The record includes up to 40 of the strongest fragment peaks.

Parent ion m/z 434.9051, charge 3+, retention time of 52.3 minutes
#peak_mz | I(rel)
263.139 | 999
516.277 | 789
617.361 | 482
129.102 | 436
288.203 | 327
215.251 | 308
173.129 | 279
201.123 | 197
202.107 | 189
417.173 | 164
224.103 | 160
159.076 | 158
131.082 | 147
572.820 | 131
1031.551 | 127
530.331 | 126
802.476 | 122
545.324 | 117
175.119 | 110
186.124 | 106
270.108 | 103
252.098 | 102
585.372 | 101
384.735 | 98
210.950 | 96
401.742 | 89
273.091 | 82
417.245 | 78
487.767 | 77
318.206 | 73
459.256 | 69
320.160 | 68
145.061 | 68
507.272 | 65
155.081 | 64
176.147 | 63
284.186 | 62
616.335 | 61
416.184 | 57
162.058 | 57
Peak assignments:
m/z 175.12: y(1) +R
m/z 288.20: y(2) +I
m/z 417.25: y(3) +E
m/z 530.33: y(4) +I
m/z 617.36: y(5) +S
m/z 802.48: y(7) +GK
m/z 401.74: y(7)++
m/z 459.26: y(8)++ +D
m/z 487.77: y(9)++ +G
m/z 1031.55: y(10) +G
m/z 516.28: y(10)++
m/z 572.82: y(11)++ +I
m/z 616.34: y(12)++ +S
m/z 159.08: b(2) +AS
m/z 507.27: y(10)-H2O++
m/z 131.08: a(2)
m/z 173.13: SI-CO internal
m/z 186.12: GK internal
m/z 201.12: SI internal
Match: ASIGGDGKSIEIR (prob. 99%)
Formula: C54H95N17O20; Mass error: -0.4 ppm; Bond coverage: 11 of 12; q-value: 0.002; Order not fixed by the main ion series: G7-K8

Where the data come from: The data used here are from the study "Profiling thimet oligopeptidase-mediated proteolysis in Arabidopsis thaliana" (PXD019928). The sample derives from Arabidopsis thaliana. Sample conditions: strain: Col-0; material: leaf (rosette); time: 6 weeks; extract: TCA/acetone extract, SCX peptide enrichment. Protein digestion was performed with trypsin. Mass spectrometer used: Q Exactive HF-X.